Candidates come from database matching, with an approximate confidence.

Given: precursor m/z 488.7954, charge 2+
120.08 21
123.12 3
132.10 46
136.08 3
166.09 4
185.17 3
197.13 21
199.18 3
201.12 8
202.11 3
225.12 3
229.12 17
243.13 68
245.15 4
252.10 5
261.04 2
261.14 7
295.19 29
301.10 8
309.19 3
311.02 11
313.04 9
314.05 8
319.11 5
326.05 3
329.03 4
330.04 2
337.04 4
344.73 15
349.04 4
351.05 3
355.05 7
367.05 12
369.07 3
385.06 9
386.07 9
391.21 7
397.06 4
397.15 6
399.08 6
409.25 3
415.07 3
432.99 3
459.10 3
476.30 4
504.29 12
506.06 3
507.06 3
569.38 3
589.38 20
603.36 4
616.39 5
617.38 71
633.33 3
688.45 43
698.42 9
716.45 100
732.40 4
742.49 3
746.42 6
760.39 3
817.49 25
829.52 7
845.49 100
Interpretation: FSRLIVEL
ID confidence: confident
Modified residues: none
Chemical formula: C46H77N11O12
Calculated monoisotopic mass: 975.5753 Da
Cleavages seen: 7 of 7
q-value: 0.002
From protein: Sigma non-opioid intracellular receptor 1 (SIGMAR1, Q99720)
Organism: Homo sapiens
Measured neutral mass: 975.576 Da
Residues the ladder does not order: none
Annotated peaks:
120.08 21 imm F
123.12 3 unassigned
132.10 46 y1
136.08 3 unassigned
166.09 4 unassigned
185.17 3 unassigned
197.13 21 unassigned
199.18 3 unassigned
201.12 8 internal-VE-CO
202.11 3 unassigned
225.12 3 unassigned
229.12 17 internal-VE
243.13 68 y2-H2O
245.15 4 unassigned
252.10 5 unassigned
261.04 2 unassigned
261.14 7 y2
295.19 29 unassigned
301.10 8 unassigned
309.19 3 b5²⁺
311.02 11 unassigned
313.04 9 unassigned
314.05 8 unassigned
319.11 5 unassigned
326.05 3 unassigned
329.03 4 unassigned
330.04 2 unassigned
337.04 4 unassigned
344.73 15 unassigned
349.04 4 unassigned
351.05 3 unassigned
355.05 7 unassigned
367.05 12 unassigned
369.07 3 unassigned
385.06 9 unassigned
386.07 9 unassigned
391.21 7 b3
397.06 4 unassigned
397.15 6 unassigned
399.08 6 unassigned
409.25 3 unassigned
415.07 3 unassigned
432.99 3 unassigned
459.10 3 unassigned
476.30 4 a4
504.29 12 b4
506.06 3 unassigned
507.06 3 unassigned
569.38 3 unassigned
589.38 20 a5
603.36 4 unassigned
616.39 5 unassigned
617.38 71 b5
633.33 3 unassigned
688.45 43 a6
698.42 9 unassigned
716.45 100 b6
732.40 4 unassigned
742.49 3 y6
746.42 6 unassigned
760.39 3 unassigned
817.49 25 a7
829.52 7 y7
845.49 100 b7

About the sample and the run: The biological material was derived from Homo sapiens. Conditions of this sample: extract: HLA-I bound peptides (immunoprecipitation). The workflow contained no protease digestion step. MS2 spectra: HCD, acquired on Orbitrap Fusion Lumos.